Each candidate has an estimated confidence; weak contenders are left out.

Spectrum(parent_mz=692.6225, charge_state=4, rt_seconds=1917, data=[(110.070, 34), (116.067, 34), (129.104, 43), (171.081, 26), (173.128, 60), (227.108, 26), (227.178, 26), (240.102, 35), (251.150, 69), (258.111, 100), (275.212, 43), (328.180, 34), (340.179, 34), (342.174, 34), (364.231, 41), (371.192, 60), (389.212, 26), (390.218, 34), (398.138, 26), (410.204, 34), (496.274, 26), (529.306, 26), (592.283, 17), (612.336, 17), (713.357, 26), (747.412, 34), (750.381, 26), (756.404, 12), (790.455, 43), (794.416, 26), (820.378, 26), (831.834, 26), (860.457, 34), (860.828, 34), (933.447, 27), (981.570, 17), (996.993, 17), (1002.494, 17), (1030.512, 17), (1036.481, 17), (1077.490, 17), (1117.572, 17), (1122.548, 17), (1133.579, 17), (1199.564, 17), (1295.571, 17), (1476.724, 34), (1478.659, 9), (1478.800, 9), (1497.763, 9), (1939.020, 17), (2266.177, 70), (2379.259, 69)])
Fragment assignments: 258.111 is b3-H2O; 2266.177 is y21; 2379.259 is y22; 371.192 is b4-H2O; 275.212 is y2; 364.231 is IHL internal; 860.457 is y24³⁺; 110.070 is H immonium; 342.174 is IGNG internal; 747.412 is y6; 1476.724 is y13; 933.447 is y8; 713.357 is b8-NH3; 1133.579 is y21²⁺; 1939.020 is y17
ID: STSLIGNGVVIHLPGLFEEGDKNDKK
How sure: very likely
Alternatives: n/a
PTMs: none; Elemental formula: C122H199N33O40; Matched intensity: 39%; Bond coverage: 8 of 25; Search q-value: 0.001; Measured neutral mass: 2766.461 Da; Residues whose order the peaks leave open: S1-T2, S3-L4, G6-V9, V10-L13, P14-E18, E19-G20, D21-D24

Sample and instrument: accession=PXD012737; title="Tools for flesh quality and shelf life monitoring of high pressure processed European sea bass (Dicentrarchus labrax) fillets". Sample organism: Dicentrarchus labrax. Conditions of this sample: run type: pooled QC. Proteolytic enzyme: trypsin. Instrument of acquisition: TripleTOF 5600.